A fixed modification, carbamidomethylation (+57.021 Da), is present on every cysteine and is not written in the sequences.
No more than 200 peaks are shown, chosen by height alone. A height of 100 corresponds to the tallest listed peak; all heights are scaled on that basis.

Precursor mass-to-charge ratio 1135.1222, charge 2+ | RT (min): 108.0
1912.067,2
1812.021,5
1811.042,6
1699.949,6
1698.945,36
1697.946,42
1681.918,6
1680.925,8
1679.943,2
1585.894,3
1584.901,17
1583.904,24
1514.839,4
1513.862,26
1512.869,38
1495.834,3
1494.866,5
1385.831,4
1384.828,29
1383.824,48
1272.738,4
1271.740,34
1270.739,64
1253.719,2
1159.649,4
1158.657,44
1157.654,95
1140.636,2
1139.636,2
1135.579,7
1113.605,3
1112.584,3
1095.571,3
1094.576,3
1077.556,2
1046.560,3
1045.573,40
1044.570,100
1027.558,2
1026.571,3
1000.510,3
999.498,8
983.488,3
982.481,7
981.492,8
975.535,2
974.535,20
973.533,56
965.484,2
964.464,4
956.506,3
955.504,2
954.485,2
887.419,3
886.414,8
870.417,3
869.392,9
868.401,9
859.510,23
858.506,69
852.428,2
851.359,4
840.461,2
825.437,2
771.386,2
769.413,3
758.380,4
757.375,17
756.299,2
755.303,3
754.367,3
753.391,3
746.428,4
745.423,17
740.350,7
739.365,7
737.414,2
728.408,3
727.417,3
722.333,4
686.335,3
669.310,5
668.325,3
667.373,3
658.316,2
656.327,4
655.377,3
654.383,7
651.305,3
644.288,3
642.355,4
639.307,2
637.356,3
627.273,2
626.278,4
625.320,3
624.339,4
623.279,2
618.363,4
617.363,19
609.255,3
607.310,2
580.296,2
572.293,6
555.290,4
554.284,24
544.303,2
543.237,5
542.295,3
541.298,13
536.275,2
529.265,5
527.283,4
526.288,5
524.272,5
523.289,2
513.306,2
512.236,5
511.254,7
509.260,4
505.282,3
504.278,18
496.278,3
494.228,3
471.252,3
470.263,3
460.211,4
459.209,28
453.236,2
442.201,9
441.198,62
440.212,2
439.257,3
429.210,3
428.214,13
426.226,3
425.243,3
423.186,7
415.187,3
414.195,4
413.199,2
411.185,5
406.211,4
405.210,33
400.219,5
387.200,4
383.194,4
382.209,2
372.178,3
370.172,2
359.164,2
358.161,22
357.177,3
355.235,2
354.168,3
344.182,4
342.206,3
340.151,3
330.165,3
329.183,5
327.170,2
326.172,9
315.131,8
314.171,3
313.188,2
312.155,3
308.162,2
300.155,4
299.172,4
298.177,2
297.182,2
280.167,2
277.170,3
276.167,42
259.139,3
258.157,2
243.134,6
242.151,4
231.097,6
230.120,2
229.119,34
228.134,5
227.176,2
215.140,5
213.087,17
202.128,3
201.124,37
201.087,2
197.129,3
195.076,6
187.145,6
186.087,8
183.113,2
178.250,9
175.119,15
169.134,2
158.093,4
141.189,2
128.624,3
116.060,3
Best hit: DLETINAELLLADLQLVETR 99%
Mods: none
Theoretical neutral mass: 2268.2213 Da
Matched intensity: 83%
Bond coverage: 18 of 19
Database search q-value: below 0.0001
Stretches of unproven order: D1-L2
Labelled peaks: y9 1044.570 | y10 1157.654 | y7 858.506 | y11 1270.739 | b4-H2O 441.198 | y8 973.533 | y12 1383.824 | y10+i 1158.657 | y2 276.167 | y15 1697.946 | y9+i 1045.573 | y13 1512.869 | a2 201.124 | y15+i 1698.945 | y11+i 1271.740 | b2 229.119 | y3 405.210 | y12+i 1384.828 | b4 459.209 | y13+i 1513.862 | y14 1583.904 | b5-H2O 554.284 | y7+i 859.510 | b3 358.161 | y8+i 974.535 | y5 617.363 | y4 504.278 | b7 757.375 | y14+i 1584.901 | internal-ET-H2O 213.087 | y6 745.423 | y1 175.119 | internal-INAE 428.214 | internal-LET-H2O 326.172 | b8-NH3 869.392 | b8-H2O 868.401 | b4-H2O+i 442.201 | y15-NH3 1680.925 | b8 886.414 | b9-H2O 981.492 | internal-NAE 315.131 | internal-NA 186.087 | b9 999.498 | b7-NH3 740.350 | b7-H2O 739.365 | b9-NH3 982.481 | y16 1811.042 | b5 572.293 | y15+2i 1699.949 | internal-LE 243.134 | internal-TI-CO 187.145 | internal-ET 231.097 | y15-NH3+i 1681.918 | y13-H2O 1494.866 | internal-TIN 329.183 | internal-TINA 400.219 | internal-IN 228.134 | internal-TI 215.140 | b6-NH3 669.310 | internal-LET 344.182 | b7+i 758.380 | y11+2i 1272.738 | y1-NH3 158.093 | b5-H2O+i 555.290 | y6+i 746.428 | b4+i 460.211 | internal-INA 299.172 | y12+2i 1385.831 | y3+i 406.211 | internal-LAD 300.155 | y5+i 618.363 | y3-H2O 387.200 | internal-LQ 242.151 | b6 686.335 | b9+i 1000.510 | b10-H2O 1094.576 | y2+i 277.170 | internal-DLQ 357.177 | b3-H2O 340.151 | y13-NH3 1495.834 | y2-NH3 259.139 | a3 330.165 | internal-DLQL 470.263 | b10 1112.584 | internal-AEL 314.171 | b8+i 887.419 | internal-TI-H2O 197.129 | y4+i 505.282 | y14+2i 1585.894 | b6-H2O 668.325 | a2+i 202.128 | b10-H2O+i 1095.571 | y6-H2O 727.417 | y8-NH3 956.506 | b3+i 359.164 | y2-H2O 258.157 | y10-NH3 1140.636 | a5 544.303 | y17 1912.067 | y8+2i 975.535 | y10-H2O 1139.636 | internal-AE 201.087 | internal-LQL 355.235 | internal-LL 227.176 | y11-NH3 1253.719 | y15-H2O 1679.943 | b2+i 230.120
Likely also present: DVPAALTWESLATWGGIPAGTR [z=2] - b3 312.155 | b4 383.194 | y8 728.408 | b9 983.488

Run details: The sample under study is from Moorella thermoacetica ATCC 39073. Proteolysis: trypsin. Which instrument and fragmentation? Orbitrap Fusion Lumos and HCD.